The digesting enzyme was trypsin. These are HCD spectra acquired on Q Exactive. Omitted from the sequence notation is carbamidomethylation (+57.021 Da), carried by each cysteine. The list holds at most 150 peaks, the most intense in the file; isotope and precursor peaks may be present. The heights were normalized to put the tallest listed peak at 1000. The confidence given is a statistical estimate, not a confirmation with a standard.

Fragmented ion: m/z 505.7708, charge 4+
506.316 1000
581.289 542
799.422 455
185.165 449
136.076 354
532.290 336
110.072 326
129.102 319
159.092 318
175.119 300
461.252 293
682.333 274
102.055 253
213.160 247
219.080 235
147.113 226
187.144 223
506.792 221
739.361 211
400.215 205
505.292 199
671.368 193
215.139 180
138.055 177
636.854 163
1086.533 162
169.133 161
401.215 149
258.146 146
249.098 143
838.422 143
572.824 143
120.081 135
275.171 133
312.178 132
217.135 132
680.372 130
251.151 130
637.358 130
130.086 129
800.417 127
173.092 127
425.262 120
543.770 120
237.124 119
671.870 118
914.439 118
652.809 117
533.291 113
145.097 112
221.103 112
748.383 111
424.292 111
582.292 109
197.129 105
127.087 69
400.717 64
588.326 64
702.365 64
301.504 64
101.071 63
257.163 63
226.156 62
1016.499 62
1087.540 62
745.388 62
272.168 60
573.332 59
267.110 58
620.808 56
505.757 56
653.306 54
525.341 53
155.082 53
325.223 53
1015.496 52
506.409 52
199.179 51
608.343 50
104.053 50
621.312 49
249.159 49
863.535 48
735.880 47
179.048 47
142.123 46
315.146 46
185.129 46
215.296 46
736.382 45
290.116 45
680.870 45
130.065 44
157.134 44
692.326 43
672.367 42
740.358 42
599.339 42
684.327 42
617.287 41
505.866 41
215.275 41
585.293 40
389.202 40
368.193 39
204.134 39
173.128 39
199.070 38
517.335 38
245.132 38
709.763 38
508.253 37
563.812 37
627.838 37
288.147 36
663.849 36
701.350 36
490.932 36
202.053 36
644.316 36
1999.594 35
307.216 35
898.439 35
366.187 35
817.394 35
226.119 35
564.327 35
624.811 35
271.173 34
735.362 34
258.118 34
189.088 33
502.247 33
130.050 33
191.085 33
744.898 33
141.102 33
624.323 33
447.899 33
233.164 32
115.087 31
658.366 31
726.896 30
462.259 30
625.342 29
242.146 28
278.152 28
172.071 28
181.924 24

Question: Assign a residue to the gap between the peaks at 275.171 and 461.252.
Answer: For a gap of 186.081, the match is tryptophan (W), with residue mass 186.079.

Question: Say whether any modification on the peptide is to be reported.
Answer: Nope.

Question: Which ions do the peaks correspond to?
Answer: 101.071 Q immonium, 102.055 E immonium, 110.072 H immonium, 129.102 y1-H2O, 130.086 y1-NH3, 147.113 y1, 159.092 W immonium, 204.134 b4-NH3^2+, 226.156 b2, 257.163 y2-H2O, 258.146 y2-NH3, 275.171 y2, 307.216 b3-H2O, 325.223 b3, 424.292 b4, 461.252 y3, 462.259 y3 isotope, 525.341 b5, 532.290 y4, 533.291 y4 isotope, 572.824 b11^2+, 599.339 b12-H2O^2+, 608.343 b12^2+, 636.854 b13^2+, 637.358 b13^2+ isotope, 671.368 b14-H2O^2+, 671.870 b14-H2O^2+ isotope, 672.367 b14-H2O^2+ 2nd isotope, 680.372 b14^2+, 680.870 b14^2+ isotope, 735.880 b15-H2O^2+, 736.382 b15-H2O^2+ isotope, 739.361 y14-H2O^2+, 744.898 b15^2+, 863.535 b8

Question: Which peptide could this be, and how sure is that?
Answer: {"KPVVTPQLHGSAGSEAWQK": "secure, 99%"}

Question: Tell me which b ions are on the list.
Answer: b2, b3, b4, b5, b8, b11, b12, b13, b14 and b15.

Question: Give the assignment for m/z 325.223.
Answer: The peak at m/z 325.223 is b3: the first 3 residues (KPV), charge 1+.

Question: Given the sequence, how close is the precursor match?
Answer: The deviation from the calculated m/z of 505.7707 is +0.2 ppm.

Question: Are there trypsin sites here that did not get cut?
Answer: Missed cleavages: none.